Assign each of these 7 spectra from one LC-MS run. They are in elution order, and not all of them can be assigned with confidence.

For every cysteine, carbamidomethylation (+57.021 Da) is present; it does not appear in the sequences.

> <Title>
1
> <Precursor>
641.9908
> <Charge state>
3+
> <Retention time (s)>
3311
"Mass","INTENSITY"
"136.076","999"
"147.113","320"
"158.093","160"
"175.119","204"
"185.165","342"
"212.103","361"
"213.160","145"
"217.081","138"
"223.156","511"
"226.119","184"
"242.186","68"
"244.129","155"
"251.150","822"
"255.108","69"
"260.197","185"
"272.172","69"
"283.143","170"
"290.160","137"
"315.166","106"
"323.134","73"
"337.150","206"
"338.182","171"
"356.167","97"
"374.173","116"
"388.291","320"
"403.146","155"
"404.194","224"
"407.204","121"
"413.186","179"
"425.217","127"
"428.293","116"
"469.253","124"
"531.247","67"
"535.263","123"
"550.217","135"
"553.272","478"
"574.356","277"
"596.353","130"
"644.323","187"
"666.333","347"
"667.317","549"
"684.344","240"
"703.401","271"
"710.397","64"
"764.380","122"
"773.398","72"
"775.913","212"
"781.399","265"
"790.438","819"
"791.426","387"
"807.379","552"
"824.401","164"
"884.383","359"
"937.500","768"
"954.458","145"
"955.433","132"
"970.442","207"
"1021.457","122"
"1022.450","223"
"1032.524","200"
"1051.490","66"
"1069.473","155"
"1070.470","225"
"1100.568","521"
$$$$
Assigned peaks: {"immonium Y": 136.076, "y1": 147.113, "internal-SE": 217.081, "a2": 223.156, "y2-H2O": 242.186, "internal-DK": 244.129, "b2": 251.150, "y2": 260.197, "internal-ADK": 315.166, "b3": 338.182, "y3": 388.291, "internal-SEAD": 403.146, "b7-NH3++": 404.194, "b4-H2O": 407.204, "b4": 425.217, "y8++": 469.253, "b5-H2O": 535.263, "b5": 553.272, "y5": 574.356, "b6": 667.317, "y6": 703.401, "y7-NH3": 773.398, "y7": 790.438, "b7-NH3": 807.379, "b7": 824.401, "y8": 937.500, "b8-NH3": 970.442, "y9": 1100.568}
Putative peptide: HLSSQNR(cit)YFSEADKIK
Assignment confidence: 99%
Alternative assignments: -
Intensity explained: 59%

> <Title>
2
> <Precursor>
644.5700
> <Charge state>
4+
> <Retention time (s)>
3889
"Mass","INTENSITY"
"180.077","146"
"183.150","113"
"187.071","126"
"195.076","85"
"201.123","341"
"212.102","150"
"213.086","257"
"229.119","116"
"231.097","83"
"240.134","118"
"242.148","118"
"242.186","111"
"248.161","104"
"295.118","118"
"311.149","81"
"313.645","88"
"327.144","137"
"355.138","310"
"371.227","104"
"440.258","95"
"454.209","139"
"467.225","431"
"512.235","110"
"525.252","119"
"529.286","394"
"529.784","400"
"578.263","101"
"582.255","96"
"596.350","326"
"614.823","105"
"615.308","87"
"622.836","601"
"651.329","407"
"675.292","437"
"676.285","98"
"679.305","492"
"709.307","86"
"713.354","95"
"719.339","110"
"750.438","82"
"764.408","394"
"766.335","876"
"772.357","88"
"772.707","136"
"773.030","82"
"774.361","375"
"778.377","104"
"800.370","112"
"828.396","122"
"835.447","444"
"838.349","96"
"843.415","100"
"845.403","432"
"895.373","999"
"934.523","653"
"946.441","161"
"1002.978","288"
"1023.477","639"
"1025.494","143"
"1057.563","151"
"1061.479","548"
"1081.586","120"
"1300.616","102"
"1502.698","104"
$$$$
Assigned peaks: {"b2": 242.186, "b3": 371.227, "y3": 467.225, "y8++": 512.235, "y4": 582.255, "y5": 679.305, "y12++": 719.339, "y6": 766.335, "y7": 895.373, "y16++": 1002.978, "y8": 1023.477}
Putative peptide: IKETVKEFYGEN(deam)IKESPDYER
Assignment confidence: 90%
Alternative assignments: IKETVKEFYGENIKESPDYER picked at isotope +1 [5%]
Either deamidation, or the instrument picked a heavier isotope.
Intensity explained: 29%

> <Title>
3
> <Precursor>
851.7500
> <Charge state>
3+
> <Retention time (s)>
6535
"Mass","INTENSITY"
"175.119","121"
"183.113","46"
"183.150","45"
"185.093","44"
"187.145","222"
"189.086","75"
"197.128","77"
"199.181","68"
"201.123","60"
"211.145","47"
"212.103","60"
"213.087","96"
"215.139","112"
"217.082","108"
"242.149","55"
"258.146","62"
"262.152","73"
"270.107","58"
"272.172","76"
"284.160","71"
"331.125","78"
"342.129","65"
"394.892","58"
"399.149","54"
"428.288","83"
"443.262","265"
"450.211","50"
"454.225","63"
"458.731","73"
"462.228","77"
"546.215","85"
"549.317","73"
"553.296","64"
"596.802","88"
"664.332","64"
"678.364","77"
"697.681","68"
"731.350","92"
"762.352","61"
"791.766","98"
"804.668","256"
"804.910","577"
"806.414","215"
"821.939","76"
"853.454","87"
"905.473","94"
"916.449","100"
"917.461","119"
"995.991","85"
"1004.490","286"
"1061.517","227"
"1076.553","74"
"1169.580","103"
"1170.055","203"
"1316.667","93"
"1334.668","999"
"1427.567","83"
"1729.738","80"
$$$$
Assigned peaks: {"y1": 175.119, "a2": 187.145, "b2-H2O": 197.128, "b2": 215.139, "internal-GTV": 258.146, "b3-H2O": 284.160, "internal-SEN": 331.125, "internal-PDE": 342.129, "internal-PDEG": 399.149, "y4": 549.317, "y5": 678.364, "y6": 806.414, "y7": 905.473, "y18-NH3++": 995.991, "y18++": 1004.490, "y19++": 1061.517, "y12-H2O": 1316.667, "y12": 1334.668}
Putative peptide: ITSENPDEGFKPSSGTVQELNFR picked at isotope +1
Assignment confidence: 90%
Alternative assignments: -
Intensity explained: 43%

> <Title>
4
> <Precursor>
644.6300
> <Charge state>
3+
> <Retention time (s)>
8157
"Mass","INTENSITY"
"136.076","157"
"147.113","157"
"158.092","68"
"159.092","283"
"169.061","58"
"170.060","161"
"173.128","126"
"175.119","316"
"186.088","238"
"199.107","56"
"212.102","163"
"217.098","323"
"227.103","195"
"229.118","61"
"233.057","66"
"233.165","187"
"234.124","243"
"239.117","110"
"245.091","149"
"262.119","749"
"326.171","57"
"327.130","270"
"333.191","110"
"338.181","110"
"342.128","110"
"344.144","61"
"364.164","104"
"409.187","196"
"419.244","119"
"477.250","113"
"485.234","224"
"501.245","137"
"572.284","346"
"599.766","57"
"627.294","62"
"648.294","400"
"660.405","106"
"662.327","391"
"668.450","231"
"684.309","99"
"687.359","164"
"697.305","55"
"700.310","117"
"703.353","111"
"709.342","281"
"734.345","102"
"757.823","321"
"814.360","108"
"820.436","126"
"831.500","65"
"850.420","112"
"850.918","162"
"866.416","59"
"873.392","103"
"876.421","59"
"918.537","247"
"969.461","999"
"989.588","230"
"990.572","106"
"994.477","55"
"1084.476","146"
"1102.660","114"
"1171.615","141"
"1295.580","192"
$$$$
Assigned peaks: {"immonium Y": 136.076, "y1-NH3": 158.092, "y1": 175.119, "internal-PN": 212.102, "internal-LN(deam)": 229.118, "a2": 234.124, "b2-NH3": 245.091, "b2": 262.119, "internal-LN(deam)P": 326.171, "internal-N(deam)PN": 327.130, "y2": 338.181, "b3": 409.187, "y7++": 485.234, "y3": 501.245, "y4": 572.284, "y9++": 599.766, "y10++": 648.294, "y5": 709.342, "b6": 734.345, "y7": 969.461, "y8": 1084.476, "y10": 1295.580}
Putative peptide: FNFLN(deam)PNDPYHAYYR
Assignment confidence: 95%
Alternative assignments: -
Intensity explained: 48%

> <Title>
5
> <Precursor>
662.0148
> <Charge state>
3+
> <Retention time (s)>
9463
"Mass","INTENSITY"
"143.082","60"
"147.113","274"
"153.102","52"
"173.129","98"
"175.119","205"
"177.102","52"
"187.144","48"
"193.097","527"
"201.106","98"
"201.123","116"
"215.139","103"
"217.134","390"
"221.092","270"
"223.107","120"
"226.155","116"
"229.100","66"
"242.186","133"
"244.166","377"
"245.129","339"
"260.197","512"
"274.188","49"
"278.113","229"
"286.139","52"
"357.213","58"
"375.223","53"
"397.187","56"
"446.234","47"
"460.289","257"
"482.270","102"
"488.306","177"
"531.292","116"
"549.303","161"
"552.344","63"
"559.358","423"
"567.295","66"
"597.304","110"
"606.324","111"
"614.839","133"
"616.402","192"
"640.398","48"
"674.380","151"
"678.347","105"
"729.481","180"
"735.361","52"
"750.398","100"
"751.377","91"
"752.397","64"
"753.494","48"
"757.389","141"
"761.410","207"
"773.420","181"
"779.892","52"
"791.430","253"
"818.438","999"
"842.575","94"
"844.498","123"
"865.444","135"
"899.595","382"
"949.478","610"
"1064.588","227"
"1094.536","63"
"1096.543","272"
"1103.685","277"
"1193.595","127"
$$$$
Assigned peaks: {"y1": 175.119, "a2": 215.139, "y2": 274.188, "y4": 460.289, "y5": 559.358, "y11++": 597.304, "y6": 674.380, "b6": 678.347, "y7": 761.410, "b7-H2O": 773.420, "b7": 791.430, "y8": 818.438, "y9": 949.478, "y10": 1096.543, "y11": 1193.595}
Putative peptide: ELKGYSIPFMGSDVSVVR
Assignment confidence: 99%
Alternative assignments: -
Intensity explained: 36%

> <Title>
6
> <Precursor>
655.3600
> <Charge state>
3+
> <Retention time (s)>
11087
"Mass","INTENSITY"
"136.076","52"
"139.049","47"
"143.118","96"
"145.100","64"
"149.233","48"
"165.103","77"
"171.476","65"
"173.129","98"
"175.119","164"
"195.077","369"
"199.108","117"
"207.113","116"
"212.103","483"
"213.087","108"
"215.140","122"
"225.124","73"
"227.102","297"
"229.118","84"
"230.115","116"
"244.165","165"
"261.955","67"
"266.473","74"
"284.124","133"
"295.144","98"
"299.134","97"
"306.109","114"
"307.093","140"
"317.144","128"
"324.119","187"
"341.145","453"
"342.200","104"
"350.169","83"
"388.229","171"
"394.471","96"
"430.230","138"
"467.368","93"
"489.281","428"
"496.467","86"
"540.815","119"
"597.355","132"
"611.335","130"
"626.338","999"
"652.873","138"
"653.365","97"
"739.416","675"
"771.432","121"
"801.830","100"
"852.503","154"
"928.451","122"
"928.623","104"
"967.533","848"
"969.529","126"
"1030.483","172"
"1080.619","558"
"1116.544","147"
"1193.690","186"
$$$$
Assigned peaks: {"y1": 175.119, "b2-NH3": 195.077, "internal-PE-CO": 199.108, "b2": 212.103, "internal-PE": 227.102, "internal-ID": 229.118, "internal-TQ": 230.115, "internal-STQ-H2O": 299.134, "internal-STQ": 317.144, "b3-NH3": 324.119, "b3": 341.145, "internal-LID": 342.200, "y4": 388.229, "internal-LSTQ": 430.230, "y5": 489.281, "y10++": 540.815, "y11++": 597.355, "y6": 626.338, "y12-NH3++": 652.873, "y7": 739.416, "y8": 852.503, "y9": 967.533, "y10": 1080.619, "y11": 1193.690}
Putative peptide: NPELSTQLIDIIHTAAAR picked at isotope +1
Assignment confidence: 90%
Alternative assignments: -
Intensity explained: 69%

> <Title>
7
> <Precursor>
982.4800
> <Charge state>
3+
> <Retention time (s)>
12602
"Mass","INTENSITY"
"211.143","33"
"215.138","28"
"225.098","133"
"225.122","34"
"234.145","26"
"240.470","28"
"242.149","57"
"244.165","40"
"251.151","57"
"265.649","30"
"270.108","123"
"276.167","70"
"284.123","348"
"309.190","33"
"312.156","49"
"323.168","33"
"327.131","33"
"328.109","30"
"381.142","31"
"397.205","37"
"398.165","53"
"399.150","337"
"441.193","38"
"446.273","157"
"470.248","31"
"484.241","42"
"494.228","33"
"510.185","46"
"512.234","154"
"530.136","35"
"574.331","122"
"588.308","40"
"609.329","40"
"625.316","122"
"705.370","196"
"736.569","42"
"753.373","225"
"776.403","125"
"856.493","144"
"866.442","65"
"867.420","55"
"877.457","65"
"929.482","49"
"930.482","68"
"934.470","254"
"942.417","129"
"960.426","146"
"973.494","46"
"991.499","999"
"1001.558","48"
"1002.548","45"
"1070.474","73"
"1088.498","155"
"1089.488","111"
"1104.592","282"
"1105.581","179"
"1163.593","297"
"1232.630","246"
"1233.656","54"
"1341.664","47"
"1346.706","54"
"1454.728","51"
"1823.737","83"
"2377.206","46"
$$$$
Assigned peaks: {"internal-LT": 215.138, "internal-PGD": 270.108, "y2": 276.167, "b5-H2O": 398.165, "internal-PGDE": 399.150, "y4": 446.273, "internal-PGDEI": 512.234, "y5": 574.331, "internal-PGDEIL": 625.316, "y6": 705.370, "y7": 776.403, "y8": 877.457, "y18++": 929.482, "y9": 934.470, "b10-H2O": 942.417, "b10": 960.426, "y10-H2O": 973.494, "y10": 991.499, "b11-H2O": 1070.474, "y11": 1104.592, "y13": 1346.706}
Putative peptide: GAASEQSETVQPGDEILQ(deam)LGGTAMQGLTR
Assignment confidence: 80%
Alternative assignments: GAASEQSETVQPGDEILQLGGTAMQGLTR picked at isotope +1 [10%]
Either deamidation, or the instrument picked a heavier isotope.

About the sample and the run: Material from Homo sapiens was analysed. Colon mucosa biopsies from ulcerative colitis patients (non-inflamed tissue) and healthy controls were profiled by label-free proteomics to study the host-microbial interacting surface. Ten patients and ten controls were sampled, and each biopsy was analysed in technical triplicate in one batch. Digested with trypsin. The spectra were recorded with HCD fragmentation.